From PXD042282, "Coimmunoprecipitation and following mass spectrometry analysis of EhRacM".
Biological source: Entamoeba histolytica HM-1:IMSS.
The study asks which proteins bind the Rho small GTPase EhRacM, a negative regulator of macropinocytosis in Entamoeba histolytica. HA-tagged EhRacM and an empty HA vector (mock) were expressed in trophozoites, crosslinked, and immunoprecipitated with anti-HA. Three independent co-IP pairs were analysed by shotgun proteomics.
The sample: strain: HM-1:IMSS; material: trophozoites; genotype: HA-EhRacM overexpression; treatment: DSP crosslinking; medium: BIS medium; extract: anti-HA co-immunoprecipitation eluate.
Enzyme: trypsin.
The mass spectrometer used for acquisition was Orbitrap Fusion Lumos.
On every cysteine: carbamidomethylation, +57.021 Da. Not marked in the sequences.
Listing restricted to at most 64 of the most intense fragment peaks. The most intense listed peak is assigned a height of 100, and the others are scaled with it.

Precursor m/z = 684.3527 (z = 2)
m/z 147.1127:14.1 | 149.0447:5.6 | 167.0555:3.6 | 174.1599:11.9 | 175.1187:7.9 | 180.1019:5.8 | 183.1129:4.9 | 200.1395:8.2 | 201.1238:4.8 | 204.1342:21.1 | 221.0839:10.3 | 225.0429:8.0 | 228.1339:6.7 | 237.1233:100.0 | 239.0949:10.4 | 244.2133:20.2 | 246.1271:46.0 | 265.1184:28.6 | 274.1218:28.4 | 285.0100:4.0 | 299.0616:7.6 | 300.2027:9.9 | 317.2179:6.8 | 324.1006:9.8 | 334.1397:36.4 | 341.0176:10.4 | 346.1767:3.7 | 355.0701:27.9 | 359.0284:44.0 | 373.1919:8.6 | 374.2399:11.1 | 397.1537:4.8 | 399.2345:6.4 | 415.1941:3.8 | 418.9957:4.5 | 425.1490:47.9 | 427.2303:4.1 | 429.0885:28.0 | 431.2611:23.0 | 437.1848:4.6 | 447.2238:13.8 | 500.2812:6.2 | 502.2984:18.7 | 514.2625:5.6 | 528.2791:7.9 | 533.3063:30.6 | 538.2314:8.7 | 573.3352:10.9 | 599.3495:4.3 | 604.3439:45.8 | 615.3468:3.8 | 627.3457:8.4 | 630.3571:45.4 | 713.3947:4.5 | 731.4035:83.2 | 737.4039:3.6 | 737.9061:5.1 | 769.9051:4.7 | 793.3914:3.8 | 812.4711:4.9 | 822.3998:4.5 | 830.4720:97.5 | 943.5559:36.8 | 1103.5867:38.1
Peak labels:
147.11: y1 +K
204.13: y2 +G
317.22: y3 +I
374.24: y4 +G
431.26: y5 +G
502.30: y6 +A
573.34: y7 +A
630.36: y8 +G
731.40: y9 +T
830.47: y10 +V
943.56: y11 +I
1103.59: y12 +C
265.12: b2 +TY
425.15: b3 +C
538.23: b4 +I
713.39: y9-18
237.12: a2
397.15: a3
183.11: internal VT-18
201.12: internal VT
228.13: internal GGI
246.13: internal CI-28
274.12: internal CI
324.10: internal YC
373.19: internal CIV
437.18: internal YCI
Best match: TYCIVTGAAGGIGK
Reliability: 99%
Other contenders: n/a
Intensity explained: 62% | Cleavages seen: 12 of 13 | Protein match: Short chain dehydrogenase family protein (EHI_165070, C4M1Y9) | Location: 51-64 | Protein's organism: Entamoeba histolytica | Order taken from the database: T1-Y2